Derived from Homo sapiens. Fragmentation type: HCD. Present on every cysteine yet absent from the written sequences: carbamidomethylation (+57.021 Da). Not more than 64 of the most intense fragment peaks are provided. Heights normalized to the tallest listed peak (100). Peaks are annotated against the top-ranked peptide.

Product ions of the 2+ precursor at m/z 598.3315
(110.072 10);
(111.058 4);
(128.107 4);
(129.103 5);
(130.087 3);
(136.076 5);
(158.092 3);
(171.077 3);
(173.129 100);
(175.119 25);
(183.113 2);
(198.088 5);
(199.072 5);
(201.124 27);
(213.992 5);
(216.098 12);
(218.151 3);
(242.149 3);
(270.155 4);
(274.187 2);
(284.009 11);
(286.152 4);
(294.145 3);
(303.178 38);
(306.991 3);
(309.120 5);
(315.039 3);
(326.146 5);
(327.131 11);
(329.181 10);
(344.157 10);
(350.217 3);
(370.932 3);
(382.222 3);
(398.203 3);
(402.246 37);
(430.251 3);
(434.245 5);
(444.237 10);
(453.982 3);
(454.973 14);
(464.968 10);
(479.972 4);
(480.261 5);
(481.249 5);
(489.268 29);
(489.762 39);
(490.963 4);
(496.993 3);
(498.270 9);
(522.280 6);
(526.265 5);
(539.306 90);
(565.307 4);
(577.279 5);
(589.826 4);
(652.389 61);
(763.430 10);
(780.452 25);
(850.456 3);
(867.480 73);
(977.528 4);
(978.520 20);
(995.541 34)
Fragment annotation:
110.07 immonium H
158.09 y1-NH3
173.13 a2
175.12 y1
183.11 b2-H2O
198.09 internal QS-H2O
201.12 b2
216.10 internal QS
242.15 internal LQ
286.15 y2-NH3
303.18 y2
326.15 internal QSQ-H2O
329.18 b3
344.16 internal QSQ
350.22 internal IHV
398.20 b4-H2O
402.25 y3
434.25 y7²⁺
489.27 y8-H2O²⁺
489.76 y8-NH3²⁺
498.27 y8²⁺
522.28 y4-NH3
526.27 b5-H2O
539.31 y4
652.39 y5
780.45 y6
850.46 y7-NH3
867.48 y7
977.53 y8-H2O
978.52 y8-NH3
995.54 y8
Peptide candidates:
1. SLQSQIHVQR	99%
PTMs: none | Formula: C50H86N18O16 | Error: +1.3 ppm | Backbone bonds with an ion: 8 of 9 | Taxon: Homo sapiens | Precursor neutral mass: 1194.648 Da | Order not fixed by the main ion series: S1-L2